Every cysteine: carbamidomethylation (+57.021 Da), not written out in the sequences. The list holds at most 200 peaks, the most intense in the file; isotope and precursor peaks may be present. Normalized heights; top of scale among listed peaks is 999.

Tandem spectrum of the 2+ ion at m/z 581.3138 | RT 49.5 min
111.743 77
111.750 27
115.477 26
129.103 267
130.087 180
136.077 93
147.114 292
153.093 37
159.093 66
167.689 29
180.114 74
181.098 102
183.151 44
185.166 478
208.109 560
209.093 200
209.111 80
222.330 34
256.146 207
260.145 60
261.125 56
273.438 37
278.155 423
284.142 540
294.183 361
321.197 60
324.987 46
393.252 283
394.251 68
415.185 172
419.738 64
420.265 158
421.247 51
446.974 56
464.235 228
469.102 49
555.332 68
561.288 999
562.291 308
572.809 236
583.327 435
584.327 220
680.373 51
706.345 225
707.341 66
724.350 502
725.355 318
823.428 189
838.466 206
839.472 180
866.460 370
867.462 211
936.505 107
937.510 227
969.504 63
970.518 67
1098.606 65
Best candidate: QPIVYPWMK, firm, 99%
Molecular formula: C57H84N12O12S
Matched intensity: 69%
Organism: Homo sapiens
Measured neutral mass: 1160.613 Da
Stretches of unproven order: Q1-P2
Fragment ions:
  129.10 y1-H2O
  130.09 y1-NH3
  136.08 immonium Y
  147.11 y1
  159.09 immonium W
  208.11 b2-H2O
  209.09 b2-NH3
  209.11 b2-H2O 13C
  256.15 PW-CO internal
  260.15 y2-H2O
  261.13 y2-NH3
  278.16 y2
  284.14 PW internal
  321.20 b3-H2O
  415.19 PWM internal
  420.27 b4-H2O
  421.25 b4-NH3
  464.24 y3
  561.29 y4
  562.29 y4 13C
  583.33 b5-H2O
  584.33 b5-H2O 13C
  724.35 y5
  725.36 y5 13C
  823.43 y6
  866.46 b7-H2O
  867.46 b7-H2O 13C
  936.51 y7

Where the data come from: This sample is of Homo sapiens origin. Cleavage enzyme: trypsin. Fragmentation type: HCD.